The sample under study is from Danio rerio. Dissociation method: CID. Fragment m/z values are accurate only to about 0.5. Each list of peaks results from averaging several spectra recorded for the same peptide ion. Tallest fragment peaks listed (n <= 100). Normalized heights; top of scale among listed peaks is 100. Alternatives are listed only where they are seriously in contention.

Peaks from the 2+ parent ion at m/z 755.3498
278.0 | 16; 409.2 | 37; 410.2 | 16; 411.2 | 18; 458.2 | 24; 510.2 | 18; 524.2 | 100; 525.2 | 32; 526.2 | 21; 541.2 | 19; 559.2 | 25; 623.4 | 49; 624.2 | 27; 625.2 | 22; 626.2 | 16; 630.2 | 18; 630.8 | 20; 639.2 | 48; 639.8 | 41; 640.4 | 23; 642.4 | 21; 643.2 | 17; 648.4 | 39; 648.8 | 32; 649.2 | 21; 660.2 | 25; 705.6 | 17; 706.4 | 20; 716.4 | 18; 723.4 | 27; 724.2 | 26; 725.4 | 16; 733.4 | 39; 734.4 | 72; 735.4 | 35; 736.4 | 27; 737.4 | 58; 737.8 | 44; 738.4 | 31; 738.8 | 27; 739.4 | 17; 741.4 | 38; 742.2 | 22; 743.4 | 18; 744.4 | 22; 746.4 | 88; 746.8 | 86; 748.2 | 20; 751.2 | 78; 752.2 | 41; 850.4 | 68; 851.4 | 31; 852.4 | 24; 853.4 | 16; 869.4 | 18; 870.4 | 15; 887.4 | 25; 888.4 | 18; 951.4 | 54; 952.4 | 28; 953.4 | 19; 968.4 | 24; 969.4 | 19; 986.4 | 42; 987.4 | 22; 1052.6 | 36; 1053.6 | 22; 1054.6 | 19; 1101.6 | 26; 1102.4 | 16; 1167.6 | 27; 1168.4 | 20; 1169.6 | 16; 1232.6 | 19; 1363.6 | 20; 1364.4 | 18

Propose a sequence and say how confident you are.
VDQDTTVQVDMMK
Probability: 0.99

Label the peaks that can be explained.
- 278.0: y_2
- 409.2: y_3
- 524.2: y_4
- 623.4: y_5
- 751.2: y_6
- 850.4: y_7
- 951.4: y_8
- 1052.6: y_9
- 1167.6: y_10
- 648.4: y_11++
- 458.2: b_4
- 559.2: b_5
- 660.2: b_6
- 887.4: b_8
- 986.4: b_9
- 1101.6: b_10
- 1232.6: b_11
- 1363.6: b_12
- 541.2: b_5-H2O
- 642.4: b_6-H2O
- 741.4: b_7-H2O
- 869.4: b_8-H2O
- 968.4: b_9-H2O
- 746.4: precursor-H2O++
- 525.2: y_4 isotope
- 752.2: y_6 isotope
- 851.4: y_7 isotope
- 888.4: b_8 isotope
- 952.4: y_8 isotope
- 987.4: b_9 isotope
- 1053.6: y_9 isotope
- 1102.4: b_10 isotope
- 1168.4: y_10 isotope
- 1364.4: b_12 isotope

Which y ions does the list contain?
y2, y3, y4, y5, y6, y7, y8, y9, y10 and y11.

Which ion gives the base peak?
m/z 524.2 is identified as y_4, representing the last 4 residues (DMMK), charge 1+.

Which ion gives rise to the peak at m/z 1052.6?
Peak m/z 1052.6 -> y_9: the last 9 residues (TTVQVDMMK), charge 1+.